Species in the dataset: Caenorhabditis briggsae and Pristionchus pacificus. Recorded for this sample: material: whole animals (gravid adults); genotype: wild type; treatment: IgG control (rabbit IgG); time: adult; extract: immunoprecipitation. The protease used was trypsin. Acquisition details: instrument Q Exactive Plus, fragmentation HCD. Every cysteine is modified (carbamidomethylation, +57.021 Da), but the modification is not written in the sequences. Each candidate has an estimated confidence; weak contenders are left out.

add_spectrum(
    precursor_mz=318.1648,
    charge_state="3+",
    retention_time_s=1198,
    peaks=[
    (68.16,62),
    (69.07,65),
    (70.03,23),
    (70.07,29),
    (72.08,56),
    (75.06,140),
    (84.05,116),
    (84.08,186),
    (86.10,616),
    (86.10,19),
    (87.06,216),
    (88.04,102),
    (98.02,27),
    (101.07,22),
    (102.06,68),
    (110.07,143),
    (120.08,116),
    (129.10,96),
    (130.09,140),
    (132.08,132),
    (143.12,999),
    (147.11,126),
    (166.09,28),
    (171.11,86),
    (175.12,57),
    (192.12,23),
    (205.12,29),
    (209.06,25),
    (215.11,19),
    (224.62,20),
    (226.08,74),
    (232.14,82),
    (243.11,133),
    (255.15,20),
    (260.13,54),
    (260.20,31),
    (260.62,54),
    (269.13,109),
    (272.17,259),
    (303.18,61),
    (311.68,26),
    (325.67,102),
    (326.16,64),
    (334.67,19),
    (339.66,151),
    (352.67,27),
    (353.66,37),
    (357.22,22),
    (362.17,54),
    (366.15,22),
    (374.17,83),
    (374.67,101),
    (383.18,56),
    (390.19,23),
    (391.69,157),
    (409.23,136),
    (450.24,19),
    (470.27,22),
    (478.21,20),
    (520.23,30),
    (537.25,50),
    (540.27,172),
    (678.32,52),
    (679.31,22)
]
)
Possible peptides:
#1 GINQMHPR (confident, 99%)
Molecular formula: C39H65N15O11S
Explained intensity: 55%
Protein match: Large ribosomal subunit protein uL30 (WBGene00094465, A0A2A6BUE6)
Position in protein: 93-100
Order taken from the database: G1-I2
Peaks accounted for:
70.07,Imm-P
84.05,Imm-Q-NH3
86.10,Imm-L/I
87.06,Imm-N
101.07,Imm-Q
110.07,Imm-H
143.12,a2
171.11,b2
175.12,y1
205.12,y3 2+
215.11,int(NQ-CO)
243.11,int(NQ)
255.15,y2-NH3
272.17,y2
326.16,y5-NH3 2+
334.67,y5 2+
383.18,y6-NH3 2+
391.69,y6 2+
409.23,y3
540.27,y4